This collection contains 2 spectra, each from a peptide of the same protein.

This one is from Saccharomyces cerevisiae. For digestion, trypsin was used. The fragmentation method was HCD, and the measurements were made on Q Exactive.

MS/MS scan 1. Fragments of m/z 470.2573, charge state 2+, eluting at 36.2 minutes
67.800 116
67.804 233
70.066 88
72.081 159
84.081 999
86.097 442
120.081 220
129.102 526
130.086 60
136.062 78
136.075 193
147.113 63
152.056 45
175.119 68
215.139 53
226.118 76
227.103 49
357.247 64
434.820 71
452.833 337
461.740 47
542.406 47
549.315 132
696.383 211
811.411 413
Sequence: KDFLNFR (prob. 99%)
Ion assignments: 84.08 (imm(K-NH3)), 86.10 (imm(L/I)), 120.08 (imm(F)), 175.12 (y1), 226.12 (b2-H2O), 227.10 (b2-NH3), 461.74 (parent-NH3²⁺), 549.32 (y4), 696.38 (y5), 811.41 (y6)

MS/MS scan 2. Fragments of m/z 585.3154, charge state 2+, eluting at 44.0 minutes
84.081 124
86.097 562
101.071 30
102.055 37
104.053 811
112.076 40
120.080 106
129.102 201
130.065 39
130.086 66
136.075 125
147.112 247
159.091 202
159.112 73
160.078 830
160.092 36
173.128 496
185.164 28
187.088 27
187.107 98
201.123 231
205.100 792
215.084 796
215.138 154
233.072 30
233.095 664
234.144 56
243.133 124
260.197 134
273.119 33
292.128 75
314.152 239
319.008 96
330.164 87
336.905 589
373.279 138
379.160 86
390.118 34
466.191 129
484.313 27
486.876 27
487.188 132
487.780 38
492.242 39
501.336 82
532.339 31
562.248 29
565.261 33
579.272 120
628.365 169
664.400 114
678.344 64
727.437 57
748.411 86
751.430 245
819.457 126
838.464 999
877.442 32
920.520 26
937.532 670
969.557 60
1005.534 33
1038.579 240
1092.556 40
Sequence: MTVSSYQILK (prob. 99%)
Ion assignments: 84.08 (imm(K-NH3)), 86.10 (imm(L/I)), 101.07 (imm(Q)), 104.05 (imm(M)), 129.10 (y1-H2O), 130.09 (y1-NH3), 136.08 (imm(Y)), 147.11 (y1), 159.11 (int(VS-CO)), 173.13 (int(TV-CO)), 187.11 (int(VS)), 201.12 (int(TV)), 205.10 (a2), 215.08 (b2-H2O), 233.10 (b2), 260.20 (y2), 292.13 (int(YQ)), 314.15 (b3-H2O), 373.28 (y3), 379.16 (int(SYQ)), 466.19 (int(SSYQ)), 484.31 (y4-NH3), 492.24 (int(SYQI)), 501.34 (y4), 664.40 (y5), 751.43 (y6), 838.46 (y7), 937.53 (y8), 1038.58 (y9)

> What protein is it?
U3 small nucleolar RNA-associated protein 22 (UTP22, P53254).

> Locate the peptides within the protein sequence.
KDFLNFR (217-223), MTVSSYQILK (480-489).

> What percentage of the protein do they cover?
Of the 1237 residues in the protein, the peptides cover 17, or 1%.